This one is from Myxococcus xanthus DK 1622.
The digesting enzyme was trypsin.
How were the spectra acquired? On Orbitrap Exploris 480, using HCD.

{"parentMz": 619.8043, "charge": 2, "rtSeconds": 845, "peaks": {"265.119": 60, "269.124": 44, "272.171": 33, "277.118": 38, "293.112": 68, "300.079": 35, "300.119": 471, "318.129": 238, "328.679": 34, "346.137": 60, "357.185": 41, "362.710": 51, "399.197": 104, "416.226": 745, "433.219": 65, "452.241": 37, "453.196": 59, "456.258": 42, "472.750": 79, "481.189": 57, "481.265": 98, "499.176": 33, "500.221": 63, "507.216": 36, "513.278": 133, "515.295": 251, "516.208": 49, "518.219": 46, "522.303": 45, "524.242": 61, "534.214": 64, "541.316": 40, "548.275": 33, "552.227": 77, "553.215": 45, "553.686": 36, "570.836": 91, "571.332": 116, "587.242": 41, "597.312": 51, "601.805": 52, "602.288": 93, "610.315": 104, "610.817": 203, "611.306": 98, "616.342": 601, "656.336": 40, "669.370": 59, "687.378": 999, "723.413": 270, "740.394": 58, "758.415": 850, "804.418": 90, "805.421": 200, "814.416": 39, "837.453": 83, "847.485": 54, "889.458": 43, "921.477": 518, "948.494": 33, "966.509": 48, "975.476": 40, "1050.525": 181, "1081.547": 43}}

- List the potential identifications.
  STEYAATVPSGR, very strong

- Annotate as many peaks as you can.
  y7: 687.378
y8: 758.415
y4: 416.226
y6: 616.342
y9: 921.477
b3-H2O: 300.119
y5: 515.295
b3: 318.129
y10: 1050.525
y4-NH3: 399.197
b5: 552.227
internal EY: 293.112
b5-H2O: 534.214
internal EY-CO: 265.119
y7-H2O: 669.370
a4: 453.196
b4: 481.189
y9-H2O++: 452.241

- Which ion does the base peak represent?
  The peak at m/z 687.378 belongs to y7, i.e. the last 7 residues (ATVPSGR), charge 1+.

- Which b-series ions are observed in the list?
  b3, b4 and b5.

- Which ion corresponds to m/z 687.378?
  m/z 687.378 is y7: the last 7 residues (ATVPSGR), charge 1+.